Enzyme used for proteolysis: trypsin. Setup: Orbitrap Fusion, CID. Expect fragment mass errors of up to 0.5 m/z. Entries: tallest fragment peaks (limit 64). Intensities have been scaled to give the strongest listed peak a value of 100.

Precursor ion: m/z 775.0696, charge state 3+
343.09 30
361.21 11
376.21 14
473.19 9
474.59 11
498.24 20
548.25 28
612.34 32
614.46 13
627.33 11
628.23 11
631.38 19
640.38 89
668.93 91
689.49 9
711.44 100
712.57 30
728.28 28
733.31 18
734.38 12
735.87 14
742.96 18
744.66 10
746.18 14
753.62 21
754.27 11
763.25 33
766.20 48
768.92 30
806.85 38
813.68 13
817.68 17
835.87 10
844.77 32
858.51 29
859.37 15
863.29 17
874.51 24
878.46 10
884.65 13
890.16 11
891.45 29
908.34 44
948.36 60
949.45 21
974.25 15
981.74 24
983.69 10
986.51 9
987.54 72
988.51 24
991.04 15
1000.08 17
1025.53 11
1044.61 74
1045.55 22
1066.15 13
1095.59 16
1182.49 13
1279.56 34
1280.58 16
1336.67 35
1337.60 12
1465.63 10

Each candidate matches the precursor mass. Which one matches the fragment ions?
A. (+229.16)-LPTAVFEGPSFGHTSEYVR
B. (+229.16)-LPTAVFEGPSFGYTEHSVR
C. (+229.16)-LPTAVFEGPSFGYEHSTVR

Option: B; peptide: (+229.16)-LPTAVFEGPSFGYTEHSVR. Number of matched b and y ions: 23 for A, 26 for B and 22 for C.

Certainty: 0.99
Ion assignments:
- b1+, 343.09
- y3+, 361.21
- y4+, 498.24
- y9++, 548.25
- b4+, 612.34
- y5+, 627.33
- y11-H2O++, 631.38
- y11++, 640.38
- y12++, 668.93
- b5+, 711.44
- b5+ iso1, 712.57
- y6+, 728.28
- y13++, 733.31
- y14++, 806.85
- b6+, 858.51
- b6+ iso1, 859.37
- y7+, 891.45
- y8+, 948.36
- y8+ iso1, 949.45
- b7+, 987.54
- b7+ iso1, 988.51
- y18++, 991.04
- b17++, 1025.53
- b8+, 1044.61
- b8+ iso1, 1045.55
- b18-H2O++, 1066.15
- y9+, 1095.59
- y10+, 1182.49
- y11+, 1279.56
- y11+ iso1, 1280.58
- y12+, 1336.67
- y12+ iso1, 1337.60
- y13+, 1465.63